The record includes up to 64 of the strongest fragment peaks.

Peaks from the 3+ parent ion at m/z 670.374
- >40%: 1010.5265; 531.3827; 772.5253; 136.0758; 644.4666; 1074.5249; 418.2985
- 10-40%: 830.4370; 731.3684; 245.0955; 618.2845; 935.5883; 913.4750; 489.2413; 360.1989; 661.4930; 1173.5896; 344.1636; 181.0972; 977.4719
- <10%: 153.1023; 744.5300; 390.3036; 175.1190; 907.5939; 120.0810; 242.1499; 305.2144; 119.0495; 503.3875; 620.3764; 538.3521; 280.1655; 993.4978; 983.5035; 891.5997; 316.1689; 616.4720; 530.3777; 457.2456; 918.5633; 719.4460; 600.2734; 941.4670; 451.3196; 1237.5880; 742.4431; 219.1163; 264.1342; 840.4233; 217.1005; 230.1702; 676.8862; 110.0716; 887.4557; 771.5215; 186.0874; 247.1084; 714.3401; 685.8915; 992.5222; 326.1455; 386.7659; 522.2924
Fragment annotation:
| m/z | ion |
|---|---|
| 1010.5265 | y9-CH4SO |
| 531.3827 | b2 |
| 772.5253 | b4 |
| 136.0758 | imm(Y) |
| 644.4666 | b3 |
| 1074.5249 | y9 |
| 418.2985 | b1 |
| 830.4370 | y7 |
| 731.3684 | y6 |
| 245.0955 | internal-PM(ox) |
| 618.2845 | y5 |
| 935.5883 | b5 |
| 913.4750 | y8-CH4SO |
| 489.2413 | y4 |
| 360.1989 | y3 |
| 1173.5896 | y10-CH4SO |
| 344.1636 | internal-PM(ox)V |
| 977.4719 | y8 |
| 744.5300 | a4 |
| 390.3036 | a1 |
| 175.1190 | y1 |
| 907.5939 | a5 |
| 242.1499 | internal-LQ |
| 305.2144 | whole tag |
| 503.3875 | a2 |
| 616.4720 | a3 |
| 457.2456 | internal-PM(ox)VL |
| 918.5633 | b5-NH3 |
| 600.2734 | y5-H2O |
| 1237.5880 | y10 |
| 217.1005 | internal-PM(ox)-CO |
| 186.0874 | internal-GQ |
| 714.3401 | y6-NH3 |
Proposed peptides: {"(tmtpro)-LILQYPM(ox)VLEEGQR": 0.99}
Modifications: a TMTpro tag on the N-terminus and oxidation on M7 | Chemical formula: C84[13C]7H150N20[15N]2O26S | Calculated mass: 2008.0988 Da | Intensity explained: 88% | Measured neutral mass: 2008.100 Da

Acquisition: The sample was obtained from Python bivittatus. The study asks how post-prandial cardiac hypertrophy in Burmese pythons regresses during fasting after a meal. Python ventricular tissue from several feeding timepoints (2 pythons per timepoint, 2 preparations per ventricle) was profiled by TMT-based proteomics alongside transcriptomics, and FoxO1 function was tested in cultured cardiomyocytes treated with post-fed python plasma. Experimental condition: material: heart ventricle tissue; mixed: pooled feeding timepoints (TMT multiplex). Digestion of the proteins employed trypsin. The experiment used Q Exactive HF-X as its mass spectrometer. Where isotope peaks gave a fragment's charge, it was converted to its singly charged m/z.